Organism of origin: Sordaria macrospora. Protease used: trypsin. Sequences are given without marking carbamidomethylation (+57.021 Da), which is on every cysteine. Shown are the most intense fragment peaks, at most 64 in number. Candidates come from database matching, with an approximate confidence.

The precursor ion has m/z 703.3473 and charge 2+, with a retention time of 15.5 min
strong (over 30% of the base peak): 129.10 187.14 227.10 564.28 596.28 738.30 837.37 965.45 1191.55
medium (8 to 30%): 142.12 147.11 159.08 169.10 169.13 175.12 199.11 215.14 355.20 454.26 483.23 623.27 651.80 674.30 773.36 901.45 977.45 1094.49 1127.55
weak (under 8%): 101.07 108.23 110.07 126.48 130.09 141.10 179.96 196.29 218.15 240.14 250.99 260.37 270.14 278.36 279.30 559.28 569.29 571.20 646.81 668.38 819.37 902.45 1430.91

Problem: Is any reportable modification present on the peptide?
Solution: Yes. Modification list: oxidation on M10.

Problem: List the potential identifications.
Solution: LTPEKVDEEM(+15.99)AK - confident, 99%

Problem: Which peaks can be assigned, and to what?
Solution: [(596.28, "y10^2+"), (129.10, "y1-H2O"), (1191.55, "y10"), (837.37, "y7"), (187.14, "a2"), (227.10, "PE internal"), (738.30, "y6"), (965.45, "y8"), (564.28, "y10-CH4SO^2+"), (1127.55, "y10-CH4SO"), (901.45, "y8-CH4SO"), (773.36, "y7-CH4SO"), (355.20, "PEK internal"), (215.14, "b2"), (199.11, "TP internal"), (454.26, "PEKV internal"), (147.11, "y1"), (674.30, "y6-CH4SO"), (623.27, "y5"), (1094.49, "y9"), (483.23, "y8^2+"), (218.15, "y2"), (130.09, "y1-NH3"), (646.81, "y11^2+"), (569.29, "PEKVD internal")]

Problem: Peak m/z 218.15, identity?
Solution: The annotation at m/z 218.15 is y2, which stands for the last 2 residues (AK), charge 1+.

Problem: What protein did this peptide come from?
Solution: Vacuolar-sorting protein SNF7 (SMACR_03977, A0A8S9A368), residues 122 to 133.

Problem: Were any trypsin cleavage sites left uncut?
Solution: The sequence shows 1: after K5.